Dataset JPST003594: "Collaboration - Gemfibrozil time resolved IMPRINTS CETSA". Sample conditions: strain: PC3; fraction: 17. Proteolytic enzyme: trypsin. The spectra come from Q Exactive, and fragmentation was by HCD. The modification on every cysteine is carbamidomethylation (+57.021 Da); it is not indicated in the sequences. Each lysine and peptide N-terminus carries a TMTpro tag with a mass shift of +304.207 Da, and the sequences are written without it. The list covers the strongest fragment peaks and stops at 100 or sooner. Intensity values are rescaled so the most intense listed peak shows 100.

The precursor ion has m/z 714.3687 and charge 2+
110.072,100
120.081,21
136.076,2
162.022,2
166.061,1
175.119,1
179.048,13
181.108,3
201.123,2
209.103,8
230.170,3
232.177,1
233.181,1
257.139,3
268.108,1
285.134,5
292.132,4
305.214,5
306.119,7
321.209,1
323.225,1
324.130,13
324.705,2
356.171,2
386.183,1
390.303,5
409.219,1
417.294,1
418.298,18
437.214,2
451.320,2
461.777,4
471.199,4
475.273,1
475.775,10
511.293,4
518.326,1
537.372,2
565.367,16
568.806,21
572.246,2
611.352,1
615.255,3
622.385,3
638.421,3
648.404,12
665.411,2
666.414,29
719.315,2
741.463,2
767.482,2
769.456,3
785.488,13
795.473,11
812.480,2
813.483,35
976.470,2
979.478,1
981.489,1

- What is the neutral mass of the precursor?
  Neutral mass: 1426.723 Da; formula: (m/z − 1.00728) × 2.

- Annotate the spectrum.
  110.072 [imm H], 120.081 [imm F], 179.048 [y1], 181.108 [int. HA-CO], 209.103 [int. HA], 257.139 [int. FH-CO], 285.134 [int. FH], 292.132 [y2], 305.214 [whole tag], 324.130 [int. HAD], 356.171 [int. FHA], 386.183 [int. TFH], 390.303 [a1], 418.298 [b1], 437.214 [int. HADI], 471.199 [int. FHAD], 475.775 [b5^2], 511.293 [b6^2], 537.372 [a2], 565.367 [b2], 568.806 [b7^2], 615.255 [y5], 638.421 [a3], 648.404 [b3-H2O], 666.414 [b3], 785.488 [a4], 795.473 [b4-H2O], 813.483 [b4]

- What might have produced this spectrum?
  LFTFHADIC
Confidence: 99%

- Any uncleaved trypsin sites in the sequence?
  The peptide contains none.

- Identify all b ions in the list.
  b1, b2, b3, b4, b5, b6 and b7.